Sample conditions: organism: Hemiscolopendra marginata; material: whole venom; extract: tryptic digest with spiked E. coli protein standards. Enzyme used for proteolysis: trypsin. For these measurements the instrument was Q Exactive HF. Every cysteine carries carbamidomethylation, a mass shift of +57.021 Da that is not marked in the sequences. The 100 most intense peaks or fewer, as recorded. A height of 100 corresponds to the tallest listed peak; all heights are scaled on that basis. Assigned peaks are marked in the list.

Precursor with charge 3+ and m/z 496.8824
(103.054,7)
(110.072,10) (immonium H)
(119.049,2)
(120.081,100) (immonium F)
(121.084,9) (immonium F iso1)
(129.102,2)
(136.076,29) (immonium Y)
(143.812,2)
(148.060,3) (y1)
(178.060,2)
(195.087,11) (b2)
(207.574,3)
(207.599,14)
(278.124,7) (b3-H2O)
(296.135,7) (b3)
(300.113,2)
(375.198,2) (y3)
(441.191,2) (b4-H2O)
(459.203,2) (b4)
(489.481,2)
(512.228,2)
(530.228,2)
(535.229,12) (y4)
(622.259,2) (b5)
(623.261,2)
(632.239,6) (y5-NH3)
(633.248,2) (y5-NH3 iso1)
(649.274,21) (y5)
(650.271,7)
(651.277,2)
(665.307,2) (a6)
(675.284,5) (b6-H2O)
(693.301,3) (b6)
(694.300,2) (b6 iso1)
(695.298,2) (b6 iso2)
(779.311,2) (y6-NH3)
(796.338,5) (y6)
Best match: GHTYYAFNCRAE 99%
Chemical formula: C65H89N19O20S | Precursor mass error: +0.1 ppm | Cleavages seen: 9 of 11 | From protein: SLPTX11 (A0A646QCQ6) | Protein positions: 224-235 | Observed mass: 1487.625 Da | Residues whose order the peaks leave open: G1-H2, R10-A11